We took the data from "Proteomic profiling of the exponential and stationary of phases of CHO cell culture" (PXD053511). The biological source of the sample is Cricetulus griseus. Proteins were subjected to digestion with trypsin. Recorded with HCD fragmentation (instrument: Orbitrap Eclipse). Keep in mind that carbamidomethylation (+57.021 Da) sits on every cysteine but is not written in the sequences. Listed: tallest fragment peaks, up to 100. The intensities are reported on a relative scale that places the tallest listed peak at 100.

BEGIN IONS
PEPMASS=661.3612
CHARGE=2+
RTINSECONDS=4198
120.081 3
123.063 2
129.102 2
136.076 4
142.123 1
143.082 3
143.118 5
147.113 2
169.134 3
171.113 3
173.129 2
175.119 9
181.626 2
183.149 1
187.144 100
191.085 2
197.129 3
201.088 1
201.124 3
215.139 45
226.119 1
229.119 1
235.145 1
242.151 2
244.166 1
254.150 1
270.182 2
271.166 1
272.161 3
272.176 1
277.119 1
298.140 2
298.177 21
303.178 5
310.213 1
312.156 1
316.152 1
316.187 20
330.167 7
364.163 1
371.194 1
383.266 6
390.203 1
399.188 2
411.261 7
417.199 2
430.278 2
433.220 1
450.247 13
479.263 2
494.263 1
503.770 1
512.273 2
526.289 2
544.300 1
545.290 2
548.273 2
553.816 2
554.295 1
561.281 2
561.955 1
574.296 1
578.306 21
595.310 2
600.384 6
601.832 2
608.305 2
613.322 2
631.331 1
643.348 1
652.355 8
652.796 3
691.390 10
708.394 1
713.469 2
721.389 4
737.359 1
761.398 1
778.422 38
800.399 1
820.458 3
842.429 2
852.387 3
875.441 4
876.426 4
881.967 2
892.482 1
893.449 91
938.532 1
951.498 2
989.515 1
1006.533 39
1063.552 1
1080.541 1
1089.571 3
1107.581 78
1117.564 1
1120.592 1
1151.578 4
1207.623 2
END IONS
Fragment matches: 175.119 [y_1]; 303.178 [y_2]; 450.247 [y_3]; 578.306 [y_4]; 691.390 [y_5]; 778.422 [y_6]; 893.449 [y_7]; 1006.533 [y_8]; 503.770 [y_8^2]; 1107.581 [y_9]; 554.295 [y_9^2]; 215.139 [b_2]; 316.187 [b_3]; 544.300 [b_5]; 631.331 [b_6]; 433.220 [y_3-NH3]; 561.281 [y_4-NH3]; 761.398 [y_6-NH3]; 875.441 [y_7-H2O]; 876.426 [y_7-NH3]; 989.515 [y_8-NH3]; 1089.571 [y_9-H2O]; 545.290 [y_9-H2O^2]; 601.832 [y_10-H2O^2]; 197.129 [b_2-H2O]; 298.177 [b_3-H2O]; 411.261 [b_4-H2O]; 526.289 [b_5-H2O]; 613.322 [b_6-H2O]; 187.144 [a_2]; 652.355 [parent-H2O^2]; 173.129 [SI-CO internal]; 201.124 [SI internal]; 229.119 [ID internal]; 242.151 [IQ internal]; 298.140 [IDS-H2O internal]; 312.156 [TID-H2O internal]; 316.152 [IDS internal]; 330.167 [TID internal]; 417.199 [TIDS internal]; 120.081 [immonium F]
Top candidate: TLTIDSIQFQR
Match probability: 0.99
Modified residues: none
Molecular formula: C58H96N16O19
Theoretical neutral mass: 1320.7038 Da
Backbone bonds with an ion: 9 of 10
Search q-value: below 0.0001
Protein: Carnitine O-palmitoyltransferase 2, mitochondrial (Cpt2, G3GTN3)
Protein positions: 441-451
Taxon: Cricetulus griseus
Measured neutral mass: 1320.708 Da